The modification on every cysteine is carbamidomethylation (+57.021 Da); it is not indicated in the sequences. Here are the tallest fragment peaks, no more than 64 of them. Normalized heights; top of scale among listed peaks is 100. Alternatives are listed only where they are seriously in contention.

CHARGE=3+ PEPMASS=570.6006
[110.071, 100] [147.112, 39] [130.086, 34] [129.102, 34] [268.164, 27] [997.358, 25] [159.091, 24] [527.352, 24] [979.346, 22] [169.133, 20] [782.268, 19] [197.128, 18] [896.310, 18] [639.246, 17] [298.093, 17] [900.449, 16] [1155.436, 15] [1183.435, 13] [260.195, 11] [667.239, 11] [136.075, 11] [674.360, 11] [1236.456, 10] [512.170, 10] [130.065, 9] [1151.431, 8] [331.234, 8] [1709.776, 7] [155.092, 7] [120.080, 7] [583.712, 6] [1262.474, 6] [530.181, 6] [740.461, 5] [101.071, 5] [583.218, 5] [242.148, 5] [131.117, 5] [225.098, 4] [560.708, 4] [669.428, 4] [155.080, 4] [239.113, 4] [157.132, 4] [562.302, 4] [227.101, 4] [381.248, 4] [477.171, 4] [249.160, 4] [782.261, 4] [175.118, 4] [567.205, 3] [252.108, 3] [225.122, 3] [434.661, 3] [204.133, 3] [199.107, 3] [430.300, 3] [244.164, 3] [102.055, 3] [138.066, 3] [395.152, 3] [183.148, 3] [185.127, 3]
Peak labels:
- 147.112: y(1)
- 260.195: y(2)
- 331.234: y(3)
- 430.300: y(4)
- 527.352: y(5)
- 298.093: b(2)
- 530.181: b(4)
- 667.239: b(5)
- 782.268: b(6)
- 896.310: b(7)
- 997.358: b(8)
- 1183.435: b(9)
- 129.102: y(1)-H2O
- 130.086: y(1)-NH3
- 512.170: b(4)-H2O
- 979.346: b(8)-H2O
- 583.218: b(9)-H2O++
- 583.712: b(9)-NH3++
- 1262.474: b(10)-H2O
- 639.246: a(5)
- 1155.436: a(9)
- 1709.776: p
- 157.132: internal-AL-CO
- 169.133: internal-PV-CO
- 185.127: internal-AL
- 197.128: internal-PV
- 239.113: internal-TH
- 268.164: internal-PVA
- 381.248: internal-PVAL
- 110.071: immonium H
- 159.091: immonium W
Call: HCMTHDNTWPVALK, firm
Modified residues: only the fixed ones
Monoisotopic mass: 1708.7814 Da
Error: -0.8 ppm
Backbone bonds with an ion: 11 of 13
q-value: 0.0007
From protein: Homoaconitase, mitochondrial (DASC09_055310, A0AAV5QUF8)
Protein positions: 62-75
Order taken from the database: H1-C2, M3-T4

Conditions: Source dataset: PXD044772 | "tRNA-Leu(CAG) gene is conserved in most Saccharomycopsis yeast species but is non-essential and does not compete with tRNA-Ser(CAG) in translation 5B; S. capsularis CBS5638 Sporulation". Sample organism: Saccharomycopsis capsularis. Cells from sporulation plates (YM agar, 25°C, 24 days) lysed and digested with LysC/trypsin using the Preomics iST kit, with or without iST column fractionation; C18 nanoLC (60 or 180 min) on Q Exactive, data-dependent top-12 HCD. The sample: strain: CBS5638; material: cells; treatment: sporulation; time: 24 days; medium: YM agar. The digesting enzyme was trypsin. Tandem mass spectra were obtained on Q Exactive. Multiply charged fragments may be listed at their singly charged m/z, since the data were charge-deconvoluted.